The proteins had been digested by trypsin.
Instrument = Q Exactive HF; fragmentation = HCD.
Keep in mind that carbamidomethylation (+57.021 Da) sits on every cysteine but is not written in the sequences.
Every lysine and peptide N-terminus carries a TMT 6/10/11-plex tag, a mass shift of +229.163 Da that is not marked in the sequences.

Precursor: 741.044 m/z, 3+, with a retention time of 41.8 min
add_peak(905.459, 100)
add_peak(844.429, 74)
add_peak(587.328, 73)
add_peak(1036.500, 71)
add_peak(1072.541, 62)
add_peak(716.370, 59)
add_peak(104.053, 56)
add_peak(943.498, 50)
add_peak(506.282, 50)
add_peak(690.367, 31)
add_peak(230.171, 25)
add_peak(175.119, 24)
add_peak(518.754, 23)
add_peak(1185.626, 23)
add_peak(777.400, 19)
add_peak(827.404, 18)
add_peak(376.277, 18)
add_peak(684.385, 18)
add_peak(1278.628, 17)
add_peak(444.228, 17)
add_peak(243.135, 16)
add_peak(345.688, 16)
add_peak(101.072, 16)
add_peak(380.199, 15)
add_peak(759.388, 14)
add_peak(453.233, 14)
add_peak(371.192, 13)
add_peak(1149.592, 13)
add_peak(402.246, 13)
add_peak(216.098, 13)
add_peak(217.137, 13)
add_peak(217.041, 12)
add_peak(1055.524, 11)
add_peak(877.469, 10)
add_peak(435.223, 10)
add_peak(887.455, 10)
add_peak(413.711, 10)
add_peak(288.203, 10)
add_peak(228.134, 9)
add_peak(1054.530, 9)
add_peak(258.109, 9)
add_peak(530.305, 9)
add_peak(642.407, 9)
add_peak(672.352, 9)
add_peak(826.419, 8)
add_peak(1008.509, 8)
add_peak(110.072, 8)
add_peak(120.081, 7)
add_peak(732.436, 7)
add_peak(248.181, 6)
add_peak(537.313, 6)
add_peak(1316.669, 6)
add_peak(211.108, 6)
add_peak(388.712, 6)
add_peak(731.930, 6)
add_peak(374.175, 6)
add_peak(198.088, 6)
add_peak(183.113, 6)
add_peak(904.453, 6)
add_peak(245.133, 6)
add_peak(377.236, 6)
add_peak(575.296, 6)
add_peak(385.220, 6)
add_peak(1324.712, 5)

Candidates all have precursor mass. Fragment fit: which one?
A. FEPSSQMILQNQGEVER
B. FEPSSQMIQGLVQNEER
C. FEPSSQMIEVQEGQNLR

C: FEPSSQMIEVQEGQNLR. Ion types: b and y; matched: 11 for A, 13 for B and 19 for C.

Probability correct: 0.99
Fragment assignments: 101.072 = Imm-Q, 104.053 = Imm-M, 120.081 = Imm-F, 175.119 = y1, 198.088 = int(SQ-H2O), 216.098 = int(SQ), 217.137 = int(MI-CO), 228.134 = int(VQ), 230.171 = tag ion, 243.135 = int(IE), 245.133 = int(MI), 258.109 = int(QE), 288.203 = y2, 374.175 = int(MIE), 377.236 = b1, 385.220 = y3-NH3, 402.246 = y3, 413.711 = y7-H2O++, 506.282 = b2, 530.305 = y4, 587.328 = y5, 672.352 = b4-H2O, 690.367 = b4, 716.370 = y6, 759.388 = b5-H2O, 777.400 = b5, 826.419 = y7-H2O, 827.404 = y7-NH3, 844.429 = y7, 877.469 = a6, 887.455 = b6-H2O, 905.459 = b6, 943.498 = y8, 1008.509 = a7, 1036.500 = b7, 1054.530 = y9-H2O, 1055.524 = y9-H2O iso1, 1072.541 = y9, 1149.592 = b8, 1185.626 = y10, 1278.628 = b9, 1316.669 = y11